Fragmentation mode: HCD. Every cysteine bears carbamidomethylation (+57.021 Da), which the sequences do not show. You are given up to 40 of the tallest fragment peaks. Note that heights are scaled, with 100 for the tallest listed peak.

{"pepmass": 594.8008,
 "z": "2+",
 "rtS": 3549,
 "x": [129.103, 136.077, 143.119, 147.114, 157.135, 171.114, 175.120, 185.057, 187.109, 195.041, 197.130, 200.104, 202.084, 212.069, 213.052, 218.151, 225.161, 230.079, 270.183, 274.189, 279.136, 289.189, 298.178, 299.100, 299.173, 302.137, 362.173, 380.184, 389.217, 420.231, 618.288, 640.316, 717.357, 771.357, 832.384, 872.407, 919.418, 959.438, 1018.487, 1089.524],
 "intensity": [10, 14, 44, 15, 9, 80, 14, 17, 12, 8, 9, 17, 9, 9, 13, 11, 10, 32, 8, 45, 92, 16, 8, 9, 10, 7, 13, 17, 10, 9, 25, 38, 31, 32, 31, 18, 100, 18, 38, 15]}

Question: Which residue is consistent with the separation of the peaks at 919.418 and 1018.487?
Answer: Observed 99.069, residue mass 99.068, matched to valine (V).

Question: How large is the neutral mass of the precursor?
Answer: A neutral mass of 1187.587 Da follows from (m/z − 1.00728) × 2.

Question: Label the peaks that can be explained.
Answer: 175.12 -> y1 +R | 274.19 -> y2 +V | 389.22 -> y3 +D | 618.29 -> y5 +ND | 717.36 -> y6 +V | 832.38 -> y7 +D | 919.42 -> y8 +S | 1018.49 -> y9 +V | 1089.52 -> y10 +A | 171.11 -> b2 +VA | 270.18 -> b3 +V | 143.12 -> a2 | 187.11 -> internal VS | 202.08 -> internal ND-CO | 230.08 -> internal ND | 302.14 -> internal VSD

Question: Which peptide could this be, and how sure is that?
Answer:
#1 VAVSDVNDDVR (prob. 99%)

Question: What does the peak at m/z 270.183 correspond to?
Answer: Identity of m/z 270.183: b3 - the first 3 residues (VAV), charge 1+.

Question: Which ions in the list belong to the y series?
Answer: y1, y2, y3, y5, y6, y7, y8, y9 and y10.

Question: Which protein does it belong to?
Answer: 26S proteasome non-ATPase regulatory subunit 1 (PSMD1, Q99460), residues 605 to 615.